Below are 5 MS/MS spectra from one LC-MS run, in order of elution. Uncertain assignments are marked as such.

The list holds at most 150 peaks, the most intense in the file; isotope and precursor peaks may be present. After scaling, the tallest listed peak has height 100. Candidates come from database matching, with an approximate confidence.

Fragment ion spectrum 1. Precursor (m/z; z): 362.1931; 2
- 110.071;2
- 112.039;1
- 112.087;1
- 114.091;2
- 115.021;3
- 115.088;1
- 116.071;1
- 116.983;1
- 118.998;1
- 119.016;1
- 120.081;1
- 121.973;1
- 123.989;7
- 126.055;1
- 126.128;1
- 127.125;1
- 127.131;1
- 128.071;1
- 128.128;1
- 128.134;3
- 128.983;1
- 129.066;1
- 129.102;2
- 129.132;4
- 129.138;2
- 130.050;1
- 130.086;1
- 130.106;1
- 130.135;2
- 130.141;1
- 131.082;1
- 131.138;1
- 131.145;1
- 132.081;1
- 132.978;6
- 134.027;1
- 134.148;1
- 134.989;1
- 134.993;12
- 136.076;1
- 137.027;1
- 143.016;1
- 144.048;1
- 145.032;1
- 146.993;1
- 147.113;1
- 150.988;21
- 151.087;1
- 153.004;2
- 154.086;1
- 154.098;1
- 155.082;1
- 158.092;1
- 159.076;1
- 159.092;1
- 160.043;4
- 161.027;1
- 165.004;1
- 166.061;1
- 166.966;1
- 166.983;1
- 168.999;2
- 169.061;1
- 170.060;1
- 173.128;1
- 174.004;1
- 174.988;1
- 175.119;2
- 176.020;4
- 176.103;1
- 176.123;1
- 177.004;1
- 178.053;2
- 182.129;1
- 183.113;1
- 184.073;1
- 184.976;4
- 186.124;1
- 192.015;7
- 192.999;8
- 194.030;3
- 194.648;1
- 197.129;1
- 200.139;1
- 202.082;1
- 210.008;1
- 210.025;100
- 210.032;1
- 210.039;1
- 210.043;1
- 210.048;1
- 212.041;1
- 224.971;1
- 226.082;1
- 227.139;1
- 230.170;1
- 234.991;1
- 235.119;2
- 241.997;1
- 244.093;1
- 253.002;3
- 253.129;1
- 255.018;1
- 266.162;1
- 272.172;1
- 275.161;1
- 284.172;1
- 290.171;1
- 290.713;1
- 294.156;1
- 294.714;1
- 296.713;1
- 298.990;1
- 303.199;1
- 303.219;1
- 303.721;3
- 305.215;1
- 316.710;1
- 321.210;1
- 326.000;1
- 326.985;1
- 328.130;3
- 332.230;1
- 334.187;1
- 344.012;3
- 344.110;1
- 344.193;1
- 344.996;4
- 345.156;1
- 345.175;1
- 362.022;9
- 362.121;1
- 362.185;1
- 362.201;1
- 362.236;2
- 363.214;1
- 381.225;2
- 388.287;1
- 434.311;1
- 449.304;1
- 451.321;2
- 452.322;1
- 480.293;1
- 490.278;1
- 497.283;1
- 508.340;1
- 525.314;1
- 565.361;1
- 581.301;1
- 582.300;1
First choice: no peptide assigned

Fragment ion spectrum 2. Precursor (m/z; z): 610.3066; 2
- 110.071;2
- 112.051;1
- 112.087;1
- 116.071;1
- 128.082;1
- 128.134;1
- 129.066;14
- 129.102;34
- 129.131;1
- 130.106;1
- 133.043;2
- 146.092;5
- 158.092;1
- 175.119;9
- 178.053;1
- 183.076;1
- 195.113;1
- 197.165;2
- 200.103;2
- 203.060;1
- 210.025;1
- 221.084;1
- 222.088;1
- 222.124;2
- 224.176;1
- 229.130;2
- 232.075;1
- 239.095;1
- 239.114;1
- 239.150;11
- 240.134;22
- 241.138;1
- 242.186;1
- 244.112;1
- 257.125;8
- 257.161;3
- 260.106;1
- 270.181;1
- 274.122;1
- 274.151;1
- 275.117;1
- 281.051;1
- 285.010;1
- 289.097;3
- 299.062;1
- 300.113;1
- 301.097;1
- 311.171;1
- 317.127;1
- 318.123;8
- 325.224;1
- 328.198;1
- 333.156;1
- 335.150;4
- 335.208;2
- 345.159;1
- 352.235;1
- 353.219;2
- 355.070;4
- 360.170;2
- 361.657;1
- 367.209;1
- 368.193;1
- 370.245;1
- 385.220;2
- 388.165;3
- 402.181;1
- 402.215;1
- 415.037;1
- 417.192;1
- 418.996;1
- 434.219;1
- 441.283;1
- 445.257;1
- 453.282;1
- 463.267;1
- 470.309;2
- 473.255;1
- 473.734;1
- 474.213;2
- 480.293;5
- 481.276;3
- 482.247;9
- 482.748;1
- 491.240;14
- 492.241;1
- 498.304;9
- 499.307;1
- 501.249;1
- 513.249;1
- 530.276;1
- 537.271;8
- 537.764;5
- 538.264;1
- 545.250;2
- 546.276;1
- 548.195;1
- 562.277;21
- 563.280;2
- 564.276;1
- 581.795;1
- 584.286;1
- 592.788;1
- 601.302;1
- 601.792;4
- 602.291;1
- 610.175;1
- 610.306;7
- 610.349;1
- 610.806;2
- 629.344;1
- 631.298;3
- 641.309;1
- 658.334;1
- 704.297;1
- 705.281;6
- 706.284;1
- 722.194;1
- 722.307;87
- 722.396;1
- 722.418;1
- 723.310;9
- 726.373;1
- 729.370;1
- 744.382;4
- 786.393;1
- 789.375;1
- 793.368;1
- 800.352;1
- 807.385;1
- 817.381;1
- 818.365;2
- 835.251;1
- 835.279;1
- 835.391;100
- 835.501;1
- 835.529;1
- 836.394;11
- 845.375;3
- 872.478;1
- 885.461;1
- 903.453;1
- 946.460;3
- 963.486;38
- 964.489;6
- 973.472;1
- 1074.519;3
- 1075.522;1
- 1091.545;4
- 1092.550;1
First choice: (+42.01)-M(+15.99)IARQQC(+57.02)VR
How sure: low
Labelled peaks:
y1: 175.119
y3: 434.219
y4: 562.277
b4: 530.276
b5: 658.334
b6: 786.393
y1-NH3: 158.092
y2-NH3: 257.161
y3-NH3: 417.192
y4-NH3: 545.250
b4-NH3: 513.249
b4-NH3(2+): 257.125
b5-NH3: 641.309
b6-CH4SO: 722.396
p-H2O(2+): 601.302
p-NH3(2+): 601.792
p(2+): 610.306
imm(R-NH3): 112.087
imm(C(cam)): 133.043
reporter: 128.134
reporter: 129.131
y4 M+1: 563.280
p-NH3(2+) M+1: 602.291
p(2+) M+1: 610.806

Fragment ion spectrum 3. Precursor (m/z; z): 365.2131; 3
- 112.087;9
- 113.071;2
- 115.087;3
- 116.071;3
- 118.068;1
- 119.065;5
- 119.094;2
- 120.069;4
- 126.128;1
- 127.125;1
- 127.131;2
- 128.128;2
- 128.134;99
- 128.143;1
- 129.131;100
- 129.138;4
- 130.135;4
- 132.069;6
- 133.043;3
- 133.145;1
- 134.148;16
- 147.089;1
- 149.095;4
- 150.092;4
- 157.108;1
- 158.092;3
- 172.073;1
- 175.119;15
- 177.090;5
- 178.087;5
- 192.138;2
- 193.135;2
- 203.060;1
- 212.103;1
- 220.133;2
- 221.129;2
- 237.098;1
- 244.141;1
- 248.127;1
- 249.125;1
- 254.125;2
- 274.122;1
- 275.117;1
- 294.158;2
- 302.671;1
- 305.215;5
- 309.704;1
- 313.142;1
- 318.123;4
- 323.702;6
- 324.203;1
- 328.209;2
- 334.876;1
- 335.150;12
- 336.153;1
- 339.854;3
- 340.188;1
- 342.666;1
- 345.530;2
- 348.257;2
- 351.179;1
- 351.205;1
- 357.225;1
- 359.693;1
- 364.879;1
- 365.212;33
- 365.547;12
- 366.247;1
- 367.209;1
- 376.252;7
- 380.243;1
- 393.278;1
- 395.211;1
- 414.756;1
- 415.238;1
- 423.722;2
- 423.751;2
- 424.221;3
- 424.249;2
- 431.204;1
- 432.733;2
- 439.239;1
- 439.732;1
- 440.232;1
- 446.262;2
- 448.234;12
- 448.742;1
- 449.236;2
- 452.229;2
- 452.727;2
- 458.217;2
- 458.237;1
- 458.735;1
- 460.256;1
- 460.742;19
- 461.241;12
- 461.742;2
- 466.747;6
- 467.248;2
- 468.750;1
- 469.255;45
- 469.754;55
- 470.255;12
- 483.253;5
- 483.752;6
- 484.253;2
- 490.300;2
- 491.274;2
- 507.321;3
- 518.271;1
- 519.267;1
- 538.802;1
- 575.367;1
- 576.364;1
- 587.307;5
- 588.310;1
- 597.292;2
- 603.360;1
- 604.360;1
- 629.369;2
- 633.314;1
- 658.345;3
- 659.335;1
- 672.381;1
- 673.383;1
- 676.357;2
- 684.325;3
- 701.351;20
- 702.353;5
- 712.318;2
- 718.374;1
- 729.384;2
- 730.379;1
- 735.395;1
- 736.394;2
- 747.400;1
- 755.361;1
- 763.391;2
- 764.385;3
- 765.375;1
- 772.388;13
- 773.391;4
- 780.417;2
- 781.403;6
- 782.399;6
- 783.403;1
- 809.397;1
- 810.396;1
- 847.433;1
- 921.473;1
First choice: (+304.21)-ARGGIC(+57.02)R
How sure: low
Labelled peaks:
y1: 175.119
y2: 335.150
y3: 448.234
y6: 718.374
y6(2+): 359.693
b1: 376.252
b4(2+): 323.702
b5(2+): 380.243
b6(2+): 460.256
y1-H2O: 157.108
y1-NH3: 158.092
y2-NH3: 318.123
y3-NH3: 431.204
y6-NH3: 701.351
y6-NH3(2+): 351.179
b4-NH3: 629.369
a1: 348.257
p(3+): 365.212
imm(R-NH3): 112.087
imm(C(cam)): 133.043
tag ion: 305.215
reporter: 126.128
reporter: 127.125
reporter: 127.131
reporter: 128.128
reporter: 128.134
reporter: 128.143
reporter: 129.131
reporter: 129.138
reporter: 130.135
reporter: 133.145
reporter: 134.148
b4(2+) M+1: 324.203
y2 M+1: 336.153
p(3+) M+1: 365.547
y3 M+1: 449.236
y6-NH3 M+1: 702.353

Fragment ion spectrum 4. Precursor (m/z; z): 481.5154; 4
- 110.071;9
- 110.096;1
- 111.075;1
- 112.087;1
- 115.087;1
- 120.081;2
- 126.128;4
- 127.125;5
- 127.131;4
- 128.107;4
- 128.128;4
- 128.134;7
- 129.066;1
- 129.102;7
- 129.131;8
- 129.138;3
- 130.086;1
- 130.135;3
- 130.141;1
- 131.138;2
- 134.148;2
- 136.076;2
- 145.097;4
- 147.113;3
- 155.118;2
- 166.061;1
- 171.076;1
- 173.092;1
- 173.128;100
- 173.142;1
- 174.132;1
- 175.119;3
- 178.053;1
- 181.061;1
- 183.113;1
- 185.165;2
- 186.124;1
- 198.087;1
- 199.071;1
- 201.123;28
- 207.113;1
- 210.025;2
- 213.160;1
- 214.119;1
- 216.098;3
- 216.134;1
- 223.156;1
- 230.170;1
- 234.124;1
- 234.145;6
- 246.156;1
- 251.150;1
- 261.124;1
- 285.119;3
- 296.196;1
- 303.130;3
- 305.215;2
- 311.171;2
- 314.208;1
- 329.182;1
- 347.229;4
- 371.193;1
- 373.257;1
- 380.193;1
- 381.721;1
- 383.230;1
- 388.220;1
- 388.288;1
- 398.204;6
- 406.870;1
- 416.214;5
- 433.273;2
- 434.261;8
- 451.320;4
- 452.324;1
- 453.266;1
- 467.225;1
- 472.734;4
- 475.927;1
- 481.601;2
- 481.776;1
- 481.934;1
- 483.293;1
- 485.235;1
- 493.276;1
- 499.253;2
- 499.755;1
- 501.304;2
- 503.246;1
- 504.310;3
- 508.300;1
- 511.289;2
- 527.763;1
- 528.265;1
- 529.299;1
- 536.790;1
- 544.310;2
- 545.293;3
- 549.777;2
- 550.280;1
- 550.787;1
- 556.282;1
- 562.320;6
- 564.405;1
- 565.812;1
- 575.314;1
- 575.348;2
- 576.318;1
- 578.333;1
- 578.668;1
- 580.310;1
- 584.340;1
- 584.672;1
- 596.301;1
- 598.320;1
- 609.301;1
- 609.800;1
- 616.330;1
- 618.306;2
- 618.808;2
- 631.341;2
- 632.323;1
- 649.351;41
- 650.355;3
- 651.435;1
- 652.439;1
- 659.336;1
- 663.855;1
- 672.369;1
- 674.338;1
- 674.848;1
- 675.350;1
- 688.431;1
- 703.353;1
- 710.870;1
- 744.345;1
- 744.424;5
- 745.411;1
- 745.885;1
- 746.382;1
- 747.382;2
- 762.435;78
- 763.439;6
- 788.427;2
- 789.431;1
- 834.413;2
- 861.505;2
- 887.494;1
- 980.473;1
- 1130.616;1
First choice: (+304.21)-QAALHTPRPC(+57.02)SQPR
How sure: high
Labelled peaks:
y1: 175.119
y6: 744.345
y8(2+): 499.253
y9(2+): 549.777
y10(2+): 618.306
y11(2+): 674.848
y13(2+): 745.885
b1: 433.273
b2: 504.310
b3: 575.348
b4: 688.431
y8-NH3: 980.473
y10-H2O(2+): 609.301
imm(H): 110.071
imm(R-NH3): 112.087
tag ion: 305.215
reporter: 126.128
reporter: 127.125
reporter: 127.131
reporter: 128.128
reporter: 128.134
reporter: 129.131
reporter: 129.138
reporter: 130.135
reporter: 130.141
reporter: 131.138
reporter: 134.148
imm(H) M+1: 111.075
y8(2+) M+1: 499.755
y9(2+) M+1: 550.280
y10-H2O(2+) M+1: 609.800
y10(2+) M+1: 618.808
y11(2+) M+1: 675.350
y13(2+) M+1: 746.382

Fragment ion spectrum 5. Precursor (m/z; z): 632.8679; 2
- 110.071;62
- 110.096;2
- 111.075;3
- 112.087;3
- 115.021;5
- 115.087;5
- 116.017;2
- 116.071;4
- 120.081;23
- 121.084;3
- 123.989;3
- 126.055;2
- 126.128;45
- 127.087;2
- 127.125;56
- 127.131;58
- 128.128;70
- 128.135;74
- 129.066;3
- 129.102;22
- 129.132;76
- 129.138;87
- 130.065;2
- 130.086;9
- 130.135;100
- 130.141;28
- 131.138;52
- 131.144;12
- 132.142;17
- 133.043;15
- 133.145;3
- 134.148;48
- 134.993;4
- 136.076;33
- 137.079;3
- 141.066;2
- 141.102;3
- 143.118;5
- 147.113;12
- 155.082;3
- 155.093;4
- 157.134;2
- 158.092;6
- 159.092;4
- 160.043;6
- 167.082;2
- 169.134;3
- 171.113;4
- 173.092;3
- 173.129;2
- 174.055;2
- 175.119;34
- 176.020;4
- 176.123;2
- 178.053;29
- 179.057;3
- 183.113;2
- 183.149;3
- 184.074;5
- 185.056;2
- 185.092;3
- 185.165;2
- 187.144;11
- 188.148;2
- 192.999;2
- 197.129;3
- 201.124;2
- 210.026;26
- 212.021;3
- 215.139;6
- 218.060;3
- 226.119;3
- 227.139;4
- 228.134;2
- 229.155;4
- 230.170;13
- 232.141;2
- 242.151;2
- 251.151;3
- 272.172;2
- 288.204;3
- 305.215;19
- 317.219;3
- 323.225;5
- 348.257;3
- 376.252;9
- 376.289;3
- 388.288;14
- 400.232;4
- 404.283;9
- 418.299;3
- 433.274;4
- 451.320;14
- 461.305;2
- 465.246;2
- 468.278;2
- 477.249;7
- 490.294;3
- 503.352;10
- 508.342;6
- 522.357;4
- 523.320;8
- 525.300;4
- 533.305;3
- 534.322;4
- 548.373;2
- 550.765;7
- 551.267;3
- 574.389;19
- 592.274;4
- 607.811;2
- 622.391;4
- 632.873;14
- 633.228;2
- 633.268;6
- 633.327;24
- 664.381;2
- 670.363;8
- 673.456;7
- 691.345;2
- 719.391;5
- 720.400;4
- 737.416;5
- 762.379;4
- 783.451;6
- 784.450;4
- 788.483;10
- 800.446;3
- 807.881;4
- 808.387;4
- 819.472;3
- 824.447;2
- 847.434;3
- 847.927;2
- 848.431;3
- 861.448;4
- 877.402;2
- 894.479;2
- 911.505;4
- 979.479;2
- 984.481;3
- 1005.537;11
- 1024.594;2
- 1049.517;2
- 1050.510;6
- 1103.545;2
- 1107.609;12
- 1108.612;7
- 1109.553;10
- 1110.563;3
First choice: (+304.21)-LRVDNSTR
How sure: very low
Other contenders: (+304.21)-AAERSSALR, very low
Labelled peaks, assuming the first:
y1: 175.119
y4: 477.249
y5: 592.274
y6: 691.345
y7: 847.434
b1: 418.299
b2: 574.389
b3: 673.456
b4: 788.483
y1-NH3: 158.092
p(2+): 632.873
imm(R-NH3): 112.087
tag ion: 305.215
reporter: 126.128
reporter: 127.125
reporter: 127.131
reporter: 128.128
reporter: 128.135
reporter: 129.132
reporter: 129.138
reporter: 130.135
reporter: 130.141
reporter: 131.138
reporter: 131.144
reporter: 132.142
reporter: 133.145
reporter: 134.148
y1 M+1: 176.123
y7 M+1: 848.431

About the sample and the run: Species in the dataset: Acyrthosiphon pisum and Mus musculus. The study introduces SDC-ACE, an enrichment method for S-palmitoylated peptides based on their co-precipitation with sodium deoxycholate under acidic conditions. It is applied to mouse brain, to six mouse tissues compared by TMTpro labelling, and to brains of diabetic db/db mice versus wild type. The peptides result from digestion with trypsin. Fragmentation type: HCD.